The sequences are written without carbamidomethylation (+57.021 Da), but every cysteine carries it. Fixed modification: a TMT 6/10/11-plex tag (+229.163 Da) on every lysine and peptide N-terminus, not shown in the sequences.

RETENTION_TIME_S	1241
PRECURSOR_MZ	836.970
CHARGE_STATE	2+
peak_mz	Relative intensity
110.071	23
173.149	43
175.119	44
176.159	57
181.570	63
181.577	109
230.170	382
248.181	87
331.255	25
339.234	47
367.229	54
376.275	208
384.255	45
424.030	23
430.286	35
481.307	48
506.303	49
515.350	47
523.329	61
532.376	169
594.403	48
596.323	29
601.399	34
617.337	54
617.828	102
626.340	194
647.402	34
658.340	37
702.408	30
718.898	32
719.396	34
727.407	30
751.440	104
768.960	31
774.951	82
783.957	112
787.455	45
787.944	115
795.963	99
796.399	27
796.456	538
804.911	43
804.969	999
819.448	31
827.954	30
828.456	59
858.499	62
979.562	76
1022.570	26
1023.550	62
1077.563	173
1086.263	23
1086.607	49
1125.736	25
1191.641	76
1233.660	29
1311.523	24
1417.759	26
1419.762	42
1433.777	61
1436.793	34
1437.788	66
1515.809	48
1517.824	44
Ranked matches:
* HRVEAGM(ox)DRK (almost certain, 99%)
Modified residues: oxidation on M7; Calculated mass: 1671.9245 Da; Bonds covered: 6 of 9; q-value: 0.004; Protein match: Afadin (Afdn, Q9QZQ1); Protein positions: 1290-1299; Order not fixed by the main ion series: V3-E4, A5-M7
Marked peaks: 110.071 [imm. H] | 230.170 [intact tag] | 339.234 [a1] | 367.229 [b1] | 376.275 [y1] | 506.303 [b2-NH3] | 515.350 [y2-NH3] | 523.329 [b2] | 532.376 [y2] | 594.403 [a3] | 647.402 [y3] | 751.440 [b4] | 804.969 [prec-CH4SO++] | 828.456 [prec-NH3++] | 858.499 [y6-CH4SO] | 1077.563 [b8-CH4SO] | 1086.607 [y8-CH4SO] | 1233.660 [b9-CH4SO]

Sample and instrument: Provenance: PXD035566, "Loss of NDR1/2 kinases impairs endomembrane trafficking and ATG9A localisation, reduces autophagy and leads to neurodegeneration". Organism: Mus musculus. Sample conditions: strain: C57BL/6J background; material: hippocampus; time: postnatal day 20; extract: total proteome (phospho-enrichment flow-through), high-pH reversed-phase fraction; tmt mix: 5 control and 5 Ndr1/2 double knockout hippocampi; fraction: high-pH fraction 4. Peptides were generated by digestion with trypsin. Acquisition: HCD on Orbitrap Eclipse.